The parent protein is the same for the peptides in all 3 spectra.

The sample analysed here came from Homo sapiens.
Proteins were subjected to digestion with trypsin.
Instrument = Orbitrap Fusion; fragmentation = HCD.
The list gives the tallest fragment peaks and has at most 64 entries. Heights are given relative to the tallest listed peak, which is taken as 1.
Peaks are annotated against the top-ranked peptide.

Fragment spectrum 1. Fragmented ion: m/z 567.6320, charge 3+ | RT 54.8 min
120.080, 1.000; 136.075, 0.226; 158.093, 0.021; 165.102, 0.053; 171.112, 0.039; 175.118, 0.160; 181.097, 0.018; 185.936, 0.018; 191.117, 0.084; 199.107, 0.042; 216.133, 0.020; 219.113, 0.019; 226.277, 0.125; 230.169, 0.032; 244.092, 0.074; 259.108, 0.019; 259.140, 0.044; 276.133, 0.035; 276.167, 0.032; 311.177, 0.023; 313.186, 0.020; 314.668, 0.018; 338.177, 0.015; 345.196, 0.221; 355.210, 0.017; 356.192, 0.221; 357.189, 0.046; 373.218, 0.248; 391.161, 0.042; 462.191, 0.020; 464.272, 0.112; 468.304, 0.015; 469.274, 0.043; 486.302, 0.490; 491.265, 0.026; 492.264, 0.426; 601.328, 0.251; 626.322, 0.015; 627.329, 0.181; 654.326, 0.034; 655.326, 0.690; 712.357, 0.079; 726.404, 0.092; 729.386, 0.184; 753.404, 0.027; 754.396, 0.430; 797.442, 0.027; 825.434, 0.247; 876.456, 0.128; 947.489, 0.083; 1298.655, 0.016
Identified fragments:
175.118 y1 +R
276.167 y2 +T
373.218 y3 +P
486.302 y4 +L
601.328 y5 +D
729.386 y6 +Q
876.456 y7 +F
947.489 y8 +A
345.196 b1 +[+229.1629]-D
492.264 b2 +F
655.326 b3 +Y
754.396 b4 +V
825.434 b5 +A
158.093 y1-NH3
259.140 y2-NH3
355.210 y3-H2O
356.192 y3-NH3
469.274 y4-NH3
712.357 y6-NH3
464.272 a2
627.329 a3
726.404 a4
797.442 a5
171.112 int. VA
181.097 int. PT-H2O
191.117 int. AF-CO
199.107 int. PT
219.113 int. AF
244.092 int. QD
276.133 int. FQ
391.161 int. FQD
120.080 F immonium
136.075 Y immonium
230.169 tag ion
Sequence: [+229.1629]-DFYVAFQDLPTR
How sure: 0.99

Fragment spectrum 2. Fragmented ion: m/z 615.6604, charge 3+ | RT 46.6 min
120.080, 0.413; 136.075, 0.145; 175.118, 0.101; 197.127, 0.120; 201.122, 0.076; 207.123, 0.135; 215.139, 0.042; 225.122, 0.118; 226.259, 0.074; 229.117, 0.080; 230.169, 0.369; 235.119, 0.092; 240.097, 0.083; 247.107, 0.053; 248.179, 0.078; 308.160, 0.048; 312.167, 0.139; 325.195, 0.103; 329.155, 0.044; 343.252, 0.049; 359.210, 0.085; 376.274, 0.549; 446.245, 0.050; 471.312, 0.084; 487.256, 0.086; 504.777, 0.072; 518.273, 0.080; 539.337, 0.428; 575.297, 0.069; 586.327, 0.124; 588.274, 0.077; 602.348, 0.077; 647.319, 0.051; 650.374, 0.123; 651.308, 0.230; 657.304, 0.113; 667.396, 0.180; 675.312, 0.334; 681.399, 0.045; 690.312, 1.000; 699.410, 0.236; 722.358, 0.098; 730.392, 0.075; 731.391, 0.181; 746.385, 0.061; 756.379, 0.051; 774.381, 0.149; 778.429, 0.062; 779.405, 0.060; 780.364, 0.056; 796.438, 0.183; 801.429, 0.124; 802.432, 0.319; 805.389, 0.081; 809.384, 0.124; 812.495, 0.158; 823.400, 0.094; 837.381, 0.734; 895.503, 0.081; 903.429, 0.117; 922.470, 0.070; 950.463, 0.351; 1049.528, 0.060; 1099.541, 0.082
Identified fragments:
376.274 y1 +K[+229.1629]
539.337 y2 +Y
667.396 y3 +Q
796.438 y4 +E
895.503 y5 +V
359.210 b1 +[+229.1629]-E
446.245 b2 +S
690.312 b4 +ED
837.381 b5 +F
950.463 b6 +I
1049.528 b7 +V
650.374 y3-NH3
778.429 y4-H2O
779.405 y4-NH3
809.384 a5
922.470 a6
201.122 int. VE-CO
229.117 int. VE
120.080 F immonium
136.075 Y immonium
230.169 tag ion
Sequence: [+229.1629]-ESEDFIVEQYK[+229.1629]
How sure: 0.99

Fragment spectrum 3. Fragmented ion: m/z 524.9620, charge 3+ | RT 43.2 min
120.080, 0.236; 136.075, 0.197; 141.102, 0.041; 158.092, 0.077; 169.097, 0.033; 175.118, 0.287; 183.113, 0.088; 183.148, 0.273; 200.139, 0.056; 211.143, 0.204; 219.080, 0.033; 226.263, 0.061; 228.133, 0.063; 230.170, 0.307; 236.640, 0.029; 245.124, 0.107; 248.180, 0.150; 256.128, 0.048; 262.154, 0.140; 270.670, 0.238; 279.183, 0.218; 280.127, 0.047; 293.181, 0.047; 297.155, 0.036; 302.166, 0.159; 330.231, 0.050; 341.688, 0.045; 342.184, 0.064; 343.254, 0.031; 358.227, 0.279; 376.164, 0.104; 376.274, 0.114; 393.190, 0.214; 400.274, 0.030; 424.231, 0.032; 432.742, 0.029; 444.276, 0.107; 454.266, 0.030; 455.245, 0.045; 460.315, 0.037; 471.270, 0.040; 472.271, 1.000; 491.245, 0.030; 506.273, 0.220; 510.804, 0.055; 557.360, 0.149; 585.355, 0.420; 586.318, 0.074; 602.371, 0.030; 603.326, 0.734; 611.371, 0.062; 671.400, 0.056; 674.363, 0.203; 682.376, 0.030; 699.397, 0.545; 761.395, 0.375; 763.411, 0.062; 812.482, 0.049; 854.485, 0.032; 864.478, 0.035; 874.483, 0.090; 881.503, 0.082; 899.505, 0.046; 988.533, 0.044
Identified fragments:
175.118 y1 +R
393.190 y3 +MS
506.273 y4 +I
603.326 y5 +P
302.166 y5²⁺
674.363 y6 +A
761.395 y7 +S
874.483 y8 +L
358.227 b1 +[+229.1629]-Q
472.271 b2 +N
585.355 b3 +I
699.397 b4 +N
812.482 b5 +L
899.505 b6 +S
158.092 y1-NH3
245.124 y2-NH3
376.164 y3-NH3
455.245 b2-NH3
682.376 b4-NH3
881.503 b6-H2O
330.231 a1
444.276 a2
557.360 a3
671.400 a4
141.102 int. AP-CO
169.097 int. AP
183.148 int. PI-CO
200.139 int. NI-CO
211.143 int. PI
219.080 int. MS
228.133 int. NI
256.128 int. SAP
342.184 int. PIM
230.170 tag ion
Sequence: [+229.1629]-QNINLSAPIMSR
How sure: 0.99

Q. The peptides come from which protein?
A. DNA replication licensing factor MCM6 (MCM6, Q14566).

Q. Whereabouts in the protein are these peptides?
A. DFYVAFQDLPTR (109-120), QNINLSAPIMSR (518-529), ESEDFIVEQYK (589-599).

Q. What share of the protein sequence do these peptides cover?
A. The covered part amounts to 35 of 821 residues (4%).